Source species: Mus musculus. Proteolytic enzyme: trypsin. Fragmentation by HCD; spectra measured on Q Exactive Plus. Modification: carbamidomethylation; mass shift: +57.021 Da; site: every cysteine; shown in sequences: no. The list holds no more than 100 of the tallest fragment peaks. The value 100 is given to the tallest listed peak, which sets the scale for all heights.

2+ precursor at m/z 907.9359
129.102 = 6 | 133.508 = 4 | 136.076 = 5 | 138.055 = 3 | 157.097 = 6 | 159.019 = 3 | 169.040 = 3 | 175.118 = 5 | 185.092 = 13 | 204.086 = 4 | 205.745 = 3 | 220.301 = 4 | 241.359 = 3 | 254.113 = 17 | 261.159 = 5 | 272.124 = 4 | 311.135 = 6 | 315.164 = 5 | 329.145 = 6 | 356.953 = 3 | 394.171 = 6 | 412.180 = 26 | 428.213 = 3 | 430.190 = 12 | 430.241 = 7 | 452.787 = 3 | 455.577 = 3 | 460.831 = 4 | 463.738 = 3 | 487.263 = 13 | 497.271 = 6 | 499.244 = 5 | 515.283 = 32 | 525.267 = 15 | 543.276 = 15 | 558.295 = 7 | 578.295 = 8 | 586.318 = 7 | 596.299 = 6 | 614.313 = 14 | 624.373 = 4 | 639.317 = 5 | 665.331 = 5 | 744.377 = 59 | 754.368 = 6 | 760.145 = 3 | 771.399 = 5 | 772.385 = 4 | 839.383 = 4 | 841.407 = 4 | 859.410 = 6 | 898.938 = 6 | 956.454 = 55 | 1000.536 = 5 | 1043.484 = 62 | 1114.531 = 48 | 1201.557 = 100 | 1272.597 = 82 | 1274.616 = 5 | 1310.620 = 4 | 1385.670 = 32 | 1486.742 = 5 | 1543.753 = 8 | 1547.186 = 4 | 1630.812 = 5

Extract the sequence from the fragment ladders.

The precursor m/z of 907.9359 at charge 2+ translates to a neutral mass of 1813.857 Da.

y ladder (C-terminus first), start = water + proton (19.018):
y1 175.118: +156.100 = R
y? 430.241: +255.123 = unidentified residues
y? 487.263: +57.022 = G
y? 558.295: +71.032 = A
y? 744.377: +186.082 = W
y? 1043.484: +299.107 = unidentified residues
y? 1114.531: +71.047 = A
y? 1201.557: +87.026 = S
y? 1272.597: +71.040 = A
y? 1385.670: +113.073 = L/I
y? 1543.753: +158.083 = possibly A + S, or G + T (order not shown)
From the last y ion to the whole peptide (MH+): 271.11 = possibly D + R (order not shown)

The b series goes from the N-terminus, and its starting value is a proton (1.007):
b2 185.092: +184.085 = possibly P + S (order not shown)
b3 272.124: +87.032 = S
b4 329.145: +57.021 = G
b5 430.190: +101.045 = T
b6 543.276: +113.086 = L/I
b7 614.313: +71.037 = A
b9 772.385: +158.072 = possibly A + S, or G + T (order not shown)
b10 859.410: +87.025 = S
b11 956.454: +97.044 = P

b 956.454 plus y 744.377 differs from the neutral mass plus two protons by 115.04 = D

Result: <184.085>SGTLASASPDWAG<255.123>R, incomplete where a mass is shown. I and L are not distinguished.

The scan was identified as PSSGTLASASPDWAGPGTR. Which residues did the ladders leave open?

PS weighs 184.085, for the gap of 184.085.
PGT weighs 255.122, for the gap of 255.123.
Its calculated mass is 1813.859 Da, and the precursor gives 1813.857.

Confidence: 0.99
Annotated peaks: y1 175.118 | y4 430.241 | y5 487.263 | y6 558.295 | y7 744.377 | y10 1043.484 | y11 1114.531 | y12 1201.557 | y13 1272.597 | y14 1385.670 | y15 1486.742 | y16 1543.753 | y17 1630.812 | b2 185.092 | b3 272.124 | b4 329.145 | b5 430.190 | b6 543.276 | b7 614.313 | b9 772.385 | b10 859.410 | b11 956.454 | b3-H2O 254.113 | b4-H2O 311.135 | b5-H2O 412.180 | b6-H2O 525.267 | b7-H2O 596.299 | b9-H2O 754.368 | b10-H2O 841.407 | b14-H2O 1310.620 | a2 157.097 | a6 515.283 | a7 586.318 | precursor-H2O²⁺ 898.938